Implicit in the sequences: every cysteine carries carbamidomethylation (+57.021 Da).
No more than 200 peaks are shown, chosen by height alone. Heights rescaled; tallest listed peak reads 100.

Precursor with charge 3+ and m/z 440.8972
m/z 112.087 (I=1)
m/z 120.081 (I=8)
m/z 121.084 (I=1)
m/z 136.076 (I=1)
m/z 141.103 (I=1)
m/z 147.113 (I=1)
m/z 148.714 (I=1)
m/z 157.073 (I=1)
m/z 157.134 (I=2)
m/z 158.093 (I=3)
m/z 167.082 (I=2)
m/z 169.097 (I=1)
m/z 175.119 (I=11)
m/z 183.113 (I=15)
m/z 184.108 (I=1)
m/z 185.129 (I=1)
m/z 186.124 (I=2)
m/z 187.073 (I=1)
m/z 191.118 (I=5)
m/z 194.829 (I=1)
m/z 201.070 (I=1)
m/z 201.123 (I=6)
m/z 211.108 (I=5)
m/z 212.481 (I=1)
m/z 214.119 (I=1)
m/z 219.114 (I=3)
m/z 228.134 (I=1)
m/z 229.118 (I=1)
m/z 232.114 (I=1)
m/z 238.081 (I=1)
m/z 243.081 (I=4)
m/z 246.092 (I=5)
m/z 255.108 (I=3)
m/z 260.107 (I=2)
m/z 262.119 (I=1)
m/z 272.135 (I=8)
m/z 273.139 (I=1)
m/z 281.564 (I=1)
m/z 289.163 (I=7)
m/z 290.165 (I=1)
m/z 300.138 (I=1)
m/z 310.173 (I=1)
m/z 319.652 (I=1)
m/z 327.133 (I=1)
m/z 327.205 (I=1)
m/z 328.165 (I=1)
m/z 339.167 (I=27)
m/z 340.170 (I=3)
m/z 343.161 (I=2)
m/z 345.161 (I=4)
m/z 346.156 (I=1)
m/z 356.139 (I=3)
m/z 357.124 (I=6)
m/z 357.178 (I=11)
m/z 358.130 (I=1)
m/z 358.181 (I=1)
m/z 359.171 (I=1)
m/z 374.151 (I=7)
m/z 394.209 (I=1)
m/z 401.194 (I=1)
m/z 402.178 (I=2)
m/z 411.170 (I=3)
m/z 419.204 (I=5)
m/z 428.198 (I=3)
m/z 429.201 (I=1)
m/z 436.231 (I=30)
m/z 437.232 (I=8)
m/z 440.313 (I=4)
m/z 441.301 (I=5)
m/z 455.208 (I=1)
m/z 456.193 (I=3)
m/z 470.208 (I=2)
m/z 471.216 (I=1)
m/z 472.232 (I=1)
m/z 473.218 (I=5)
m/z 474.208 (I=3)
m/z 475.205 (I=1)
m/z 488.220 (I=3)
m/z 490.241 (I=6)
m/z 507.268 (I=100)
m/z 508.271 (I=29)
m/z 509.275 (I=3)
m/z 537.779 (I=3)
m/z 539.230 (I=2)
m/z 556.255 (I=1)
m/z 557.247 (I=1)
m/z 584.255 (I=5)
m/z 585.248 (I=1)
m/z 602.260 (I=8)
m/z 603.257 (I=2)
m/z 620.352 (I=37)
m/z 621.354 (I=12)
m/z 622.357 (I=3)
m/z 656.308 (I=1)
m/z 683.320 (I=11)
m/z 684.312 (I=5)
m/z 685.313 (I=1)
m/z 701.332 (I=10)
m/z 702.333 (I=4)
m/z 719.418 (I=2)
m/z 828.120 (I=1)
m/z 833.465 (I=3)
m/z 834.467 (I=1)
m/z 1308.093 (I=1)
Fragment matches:
mz,ion
112.087,immonium R-NH3
120.081,immonium F
121.084,immonium F 13C
157.134,internal LA-CO
158.093,y1-NH3
175.119,y1
185.129,internal LA
186.124,internal NV-CO
191.118,internal AF-CO
201.123,a2
211.108,b2-H2O
214.119,internal NV
219.114,internal AF
228.134,internal VQ
229.118,b2
232.114,internal QM-CO
246.092,internal MN
260.107,internal QM
262.119,internal FN
272.135,y2-NH3
273.139,y2-NH3 13C
289.163,y2
290.165,y2 13C
327.205,internal NVL
339.167,b3-H2O
340.170,b3-H2O 13C
345.161,internal MNV
357.178,b3
358.181,b3 13C
374.151,internal QMN
419.204,y3-NH3
436.231,y3
437.232,y3 13C
470.208,b4-H2O
471.216,b4-H2O 13C
473.218,internal VQMN
488.220,b4
490.241,y4-NH3
507.268,y4
508.271,y4 13C
509.275,y4 13C2
584.255,b5-H2O
602.260,b5
620.352,y5
621.354,y5 13C
622.357,y5 13C2
683.320,b6-H2O
701.332,b6
702.333,b6 13C
719.418,y6
833.465,y7
834.467,y7 13C
Candidate peptides:
- EVQMNVLAFNR, probability 99%
Modified residues: none
Theoretical neutral mass: 1319.6656 Da
Intensity explained: 81%
From protein: V-type proton ATPase subunit d 2 (ATP6V0D2, Q8N8Y2)
Position in protein: 297-307
Measured neutral mass: 1319.670 Da
Stretches of unproven order: E1-V2

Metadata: Species of origin: Homo sapiens. Cleavage enzyme: trypsin. Precursor fragmentation: HCD.